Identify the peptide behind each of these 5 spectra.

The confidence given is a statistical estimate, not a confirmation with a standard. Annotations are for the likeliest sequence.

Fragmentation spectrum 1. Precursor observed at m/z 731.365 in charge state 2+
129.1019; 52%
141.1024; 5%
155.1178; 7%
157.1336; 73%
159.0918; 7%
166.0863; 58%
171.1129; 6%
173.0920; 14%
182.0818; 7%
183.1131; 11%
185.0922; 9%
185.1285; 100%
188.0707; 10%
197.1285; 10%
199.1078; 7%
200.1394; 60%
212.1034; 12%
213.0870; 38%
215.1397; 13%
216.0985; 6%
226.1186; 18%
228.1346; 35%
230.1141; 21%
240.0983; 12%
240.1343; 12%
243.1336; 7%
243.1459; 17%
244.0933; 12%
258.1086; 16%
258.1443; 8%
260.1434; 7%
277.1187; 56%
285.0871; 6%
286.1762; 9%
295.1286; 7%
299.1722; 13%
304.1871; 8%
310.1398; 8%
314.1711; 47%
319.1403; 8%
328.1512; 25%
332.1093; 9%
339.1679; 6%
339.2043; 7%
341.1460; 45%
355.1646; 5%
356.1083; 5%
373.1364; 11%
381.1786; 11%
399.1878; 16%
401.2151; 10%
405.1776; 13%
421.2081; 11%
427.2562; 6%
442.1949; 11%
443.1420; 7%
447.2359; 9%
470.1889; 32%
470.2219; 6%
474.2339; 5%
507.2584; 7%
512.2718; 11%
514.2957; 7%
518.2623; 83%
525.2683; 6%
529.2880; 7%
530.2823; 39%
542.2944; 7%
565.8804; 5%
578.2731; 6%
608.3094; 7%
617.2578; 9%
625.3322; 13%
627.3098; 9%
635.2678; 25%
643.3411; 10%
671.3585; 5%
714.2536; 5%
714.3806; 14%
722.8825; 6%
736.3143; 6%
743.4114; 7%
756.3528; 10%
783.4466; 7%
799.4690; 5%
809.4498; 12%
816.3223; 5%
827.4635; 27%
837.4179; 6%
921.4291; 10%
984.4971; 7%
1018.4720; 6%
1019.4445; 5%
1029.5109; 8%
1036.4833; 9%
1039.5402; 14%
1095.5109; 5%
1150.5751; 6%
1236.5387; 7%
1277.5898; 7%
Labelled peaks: y_1 +F 166.0863, y_2 +E 295.1286, y_5 +PDQ 635.2678, y_6 +T 736.3143, y_8 +KG 921.4291, y_11 +ELN 1277.5898, b_2 +LA 185.1285, b_3 +E 314.1711, b_4 +L 427.2562, b_8 827.4635, b_10 +PD 1039.5402, y_2-H2O 277.1187, y_3-H2O 405.1776, y_5-H2O 617.2578, b_8-H2O 809.4498, b_11-NH3 1150.5751, a_2 157.1336, a_3 286.1762, a_8 799.4690, int PDQ 341.1460, int DQE 373.1364, int NKGT 401.2151, int TPDQ 442.1949, int PDQE 470.1889
Leading candidate: LAELNKGTPDQEF
Confidence: 99%
Alternatives: none found
Modifications: none
Elemental formula: C64H100N16O23
Share of listed intensity explained: 39%
Protein match: Na(+)/H(+) exchange regulatory cofactor-like protein nrfl-1 (nrfl-1, G5EDM4)
Measured neutral mass: 1460.715 Da
Termini: one end was not made by the enzyme

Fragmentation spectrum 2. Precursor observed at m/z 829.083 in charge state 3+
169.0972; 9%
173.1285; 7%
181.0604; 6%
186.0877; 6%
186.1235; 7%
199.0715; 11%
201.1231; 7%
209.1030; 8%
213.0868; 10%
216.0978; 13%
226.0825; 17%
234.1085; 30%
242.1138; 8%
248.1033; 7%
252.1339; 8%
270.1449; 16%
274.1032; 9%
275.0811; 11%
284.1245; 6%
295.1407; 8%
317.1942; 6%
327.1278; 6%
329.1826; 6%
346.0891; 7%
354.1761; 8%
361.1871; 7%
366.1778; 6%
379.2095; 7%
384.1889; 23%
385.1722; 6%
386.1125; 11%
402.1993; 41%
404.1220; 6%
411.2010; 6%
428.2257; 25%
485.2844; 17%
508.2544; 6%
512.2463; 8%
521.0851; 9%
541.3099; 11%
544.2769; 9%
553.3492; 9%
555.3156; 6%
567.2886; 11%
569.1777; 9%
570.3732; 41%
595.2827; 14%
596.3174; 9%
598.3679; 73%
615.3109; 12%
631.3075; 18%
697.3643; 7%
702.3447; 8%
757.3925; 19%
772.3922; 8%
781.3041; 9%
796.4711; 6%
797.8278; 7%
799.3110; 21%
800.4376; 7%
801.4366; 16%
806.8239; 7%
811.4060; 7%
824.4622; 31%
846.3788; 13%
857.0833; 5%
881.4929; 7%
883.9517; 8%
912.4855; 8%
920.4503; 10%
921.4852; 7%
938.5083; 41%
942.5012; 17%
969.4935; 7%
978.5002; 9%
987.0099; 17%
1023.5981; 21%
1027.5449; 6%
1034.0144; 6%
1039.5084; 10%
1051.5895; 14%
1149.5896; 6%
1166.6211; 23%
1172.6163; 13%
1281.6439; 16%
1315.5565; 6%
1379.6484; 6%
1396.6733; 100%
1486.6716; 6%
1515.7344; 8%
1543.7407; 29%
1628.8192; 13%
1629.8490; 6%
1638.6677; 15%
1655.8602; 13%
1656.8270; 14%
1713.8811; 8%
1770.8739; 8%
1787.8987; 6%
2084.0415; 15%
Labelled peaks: y_2 +TN 234.1085, y_4 +PA 402.1993, y_8 772.3922, y_10 +IG 942.5012, b_4 485.2844, b_5 +L 598.3679, b_7 +PE 824.4622, b_8 +G 881.4929, b_9 +G 938.5083, b_10 +I 1051.5895, b_11 +D 1166.6211, b_12 +D 1281.6439, b_13 +D 1396.6733, b_14 +F 1543.7407, b_15 +I 1656.8270, b_17 +GG 1770.8739, b_19^2+ +KG 978.5002, b_20 +Q 2084.0415, y_2-H2O 216.0978, y_4-H2O 384.1889, y_4-NH3 385.1722, y_5-H2O 512.2463, y_7-H2O 697.3643, y_9-H2O 811.4060, b_9-NH3 921.4852, b_11-NH3 1149.5896, b_13-NH3 1379.6484, b_19-H2O^2+ 969.4935, b_20-NH3^2+ 1034.0144, a_5 570.3732, a_7 796.4711, a_10 1023.5981, int PA 169.0972, int IS-CO 173.1285, int GQ 186.0877, int GK 186.1235, int IS 201.1231, int PAT-H2O 252.1339, int PAT 270.1449, int PEG 284.1245, int ISQ 329.1826, int DDD 346.0891, int GQPA 354.1761
Leading candidate: RISQLPEGGIDDDFIGGKGQPATN
Confidence: 99%
Alternatives: none found
Modifications: none
Elemental formula: C106H169N31O38
Share of listed intensity explained: 57%
Protein match: DNA methyltransferase 1-associated protein 1 (ekl-4, A8XQE0)
Measured neutral mass: 2484.227 Da
Termini: one end was not made by the enzyme

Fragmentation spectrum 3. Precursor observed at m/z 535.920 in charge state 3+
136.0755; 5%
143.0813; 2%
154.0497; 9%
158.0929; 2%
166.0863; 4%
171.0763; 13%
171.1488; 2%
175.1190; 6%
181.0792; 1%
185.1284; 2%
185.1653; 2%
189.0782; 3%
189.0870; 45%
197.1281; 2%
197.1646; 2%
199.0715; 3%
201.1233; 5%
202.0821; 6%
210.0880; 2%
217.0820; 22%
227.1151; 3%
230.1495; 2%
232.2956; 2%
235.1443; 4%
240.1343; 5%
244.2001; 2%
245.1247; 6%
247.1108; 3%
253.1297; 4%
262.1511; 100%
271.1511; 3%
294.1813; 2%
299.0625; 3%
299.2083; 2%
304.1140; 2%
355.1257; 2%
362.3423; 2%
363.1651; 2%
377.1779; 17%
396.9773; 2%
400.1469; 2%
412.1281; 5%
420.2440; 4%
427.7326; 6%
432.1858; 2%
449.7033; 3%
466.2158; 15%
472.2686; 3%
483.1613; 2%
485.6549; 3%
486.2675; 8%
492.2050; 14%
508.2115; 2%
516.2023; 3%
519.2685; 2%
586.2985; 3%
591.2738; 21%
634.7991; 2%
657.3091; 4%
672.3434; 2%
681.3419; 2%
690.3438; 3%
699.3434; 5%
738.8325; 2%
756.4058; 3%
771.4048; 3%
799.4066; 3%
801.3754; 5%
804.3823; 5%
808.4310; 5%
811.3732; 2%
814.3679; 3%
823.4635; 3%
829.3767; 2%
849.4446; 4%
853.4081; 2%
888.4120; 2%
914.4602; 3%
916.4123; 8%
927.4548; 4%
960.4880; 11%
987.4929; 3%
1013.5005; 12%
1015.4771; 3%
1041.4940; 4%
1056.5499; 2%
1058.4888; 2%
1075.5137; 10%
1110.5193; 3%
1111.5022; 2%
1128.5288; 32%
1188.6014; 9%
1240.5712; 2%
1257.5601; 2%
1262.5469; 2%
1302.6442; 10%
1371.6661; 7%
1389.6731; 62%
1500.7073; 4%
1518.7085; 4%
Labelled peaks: y_1 +R 175.1190, y_2 +S 262.1511, y_3 +D 377.1779, y_4 +D 492.2050, y_5 +V 591.2738, y_6 +V 690.3438, y_7 +N 804.3823, y_8 +R 960.4880, y_9 +D 1075.5137, y_10 +L 1188.6014, y_11 +N 1302.6442, y_12 +S 1389.6731, y_13 +E 1518.7085, b_2 +SE 217.0820, b_3 +S 304.1140, b_8 916.4123, b_9 +V 1015.4771, y_1-NH3 158.0929, y_2-NH3 245.1247, y_9-NH3 1058.4888, y_12-H2O 1371.6661, y_13-H2O 1500.7073, b_2-H2O 199.0715, b_4-H2O 400.1469, b_8-H2O^2+ 449.7033, a_2 189.0870, a_8 888.4120, int SN 202.0821, int RN 271.1511
Leading candidate: SESNLDRNVVDDSR
Confidence: 99%
Alternatives: none found
Modifications: none
Elemental formula: C62H104N22O28
Share of listed intensity explained: 59%
Protein match: Carboxylic ester hydrolase (cest-17, Q21266)
Measured neutral mass: 1604.738 Da
Termini: one end was not made by the enzyme

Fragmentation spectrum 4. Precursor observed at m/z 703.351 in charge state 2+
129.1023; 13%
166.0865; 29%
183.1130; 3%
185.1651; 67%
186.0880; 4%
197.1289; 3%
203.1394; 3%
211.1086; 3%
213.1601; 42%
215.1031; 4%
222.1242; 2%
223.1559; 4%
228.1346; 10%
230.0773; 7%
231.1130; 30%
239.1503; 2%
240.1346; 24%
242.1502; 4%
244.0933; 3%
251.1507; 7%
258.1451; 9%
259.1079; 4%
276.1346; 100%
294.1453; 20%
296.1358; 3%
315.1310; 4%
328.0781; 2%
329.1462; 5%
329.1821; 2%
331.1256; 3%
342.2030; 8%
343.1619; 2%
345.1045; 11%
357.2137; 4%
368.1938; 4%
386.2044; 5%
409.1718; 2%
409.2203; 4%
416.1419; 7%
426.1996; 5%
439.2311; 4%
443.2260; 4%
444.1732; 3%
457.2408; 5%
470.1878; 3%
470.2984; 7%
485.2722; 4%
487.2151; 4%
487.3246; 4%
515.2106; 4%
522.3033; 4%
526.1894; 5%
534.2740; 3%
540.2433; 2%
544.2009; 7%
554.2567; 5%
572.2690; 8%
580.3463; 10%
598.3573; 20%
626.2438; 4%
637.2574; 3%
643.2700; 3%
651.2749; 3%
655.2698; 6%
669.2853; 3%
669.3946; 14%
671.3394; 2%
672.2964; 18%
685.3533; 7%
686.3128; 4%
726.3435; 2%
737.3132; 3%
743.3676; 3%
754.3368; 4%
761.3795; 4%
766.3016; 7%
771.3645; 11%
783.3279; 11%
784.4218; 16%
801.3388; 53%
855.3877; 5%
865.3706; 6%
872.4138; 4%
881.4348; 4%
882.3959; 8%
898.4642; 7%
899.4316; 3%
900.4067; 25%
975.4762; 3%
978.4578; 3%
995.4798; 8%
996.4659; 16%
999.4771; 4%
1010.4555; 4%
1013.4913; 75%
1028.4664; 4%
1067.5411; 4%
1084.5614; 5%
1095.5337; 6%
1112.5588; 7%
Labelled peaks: y_1 +F 166.0865, y_2 +Q 294.1453, y_6 737.3132, b_2 +IV 213.1601, b_3 +E 342.2030, b_4 +K 470.2984, b_5 +Q 598.3573, b_6 +A 669.3946, b_7 +D 784.4218, b_8 +N 898.4642, b_9 +D 1013.4913, b_10 +V 1112.5588, y_2-H2O 276.1346, b_5-H2O 580.3463, b_8-NH3 881.4348, b_9-H2O 995.4798, b_9-NH3 996.4659, b_10-NH3 1095.5337, a_2 185.1651, a_10 1084.5614, int QAD 315.1310, int NDV 329.1462, int DVQ 343.1619, int DND 345.1045, int VEK 357.2137, int EKQ-H2O 368.1938, int EKQ 386.2044, int ADND 416.1419, int KQAD 443.2260, int DNDV 444.1732, int EKQA 457.2408, int VEKQ 485.2722
Leading candidate: IVEKQADNDVQF
Confidence: 99%
Alternatives: none found
Modifications: none
Elemental formula: C61H96N16O22
Share of listed intensity explained: 55%
Protein match: Synaptonemal complex protein 4 (syp-4, Q9N5K3)
Measured neutral mass: 1404.687 Da
Termini: one end was not made by the enzyme

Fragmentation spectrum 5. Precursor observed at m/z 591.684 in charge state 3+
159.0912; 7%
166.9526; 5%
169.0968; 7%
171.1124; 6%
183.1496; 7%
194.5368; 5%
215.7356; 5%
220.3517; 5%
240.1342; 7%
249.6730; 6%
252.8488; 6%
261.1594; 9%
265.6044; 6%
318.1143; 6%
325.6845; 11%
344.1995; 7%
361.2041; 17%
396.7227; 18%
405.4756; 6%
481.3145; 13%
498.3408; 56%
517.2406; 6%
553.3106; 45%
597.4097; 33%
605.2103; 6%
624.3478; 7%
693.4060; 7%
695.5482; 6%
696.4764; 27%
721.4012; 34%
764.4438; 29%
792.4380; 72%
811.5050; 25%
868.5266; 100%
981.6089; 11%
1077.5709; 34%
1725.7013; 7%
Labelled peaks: y_4 498.3408, y_4^2+ 249.6730, y_5 +V 597.4097, y_6 +V 696.4764, y_7 +D 811.5050, y_8 +G 868.5266, y_9 +L 981.6089, b_5 553.3106, b_6^2+ +P 325.6845, b_7 +A 721.4012, b_7^2+ 361.2041, b_8 +A 792.4380, b_8^2+ 396.7227, b_11 +LGD 1077.5709, y_4-NH3 481.3145, a_7 693.4060, a_8 764.4438, int PA 169.0968, int LG 171.1124, int APA 240.1342
Leading candidate: ERVPAPAALGDVVPIIR
Confidence: 99%
Alternatives: none found
Modifications: none
Elemental formula: C80H137N23O22
Share of listed intensity explained: 84%
Protein match: Nuclear pore complex protein Nup98-Nup96 (npp-10, G5EEH9)
Measured neutral mass: 1772.030 Da
Termini: one end was not made by the enzyme

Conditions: The biological material was derived from Caenorhabditis elegans. Enzyme used for proteolysis: chymotrypsin.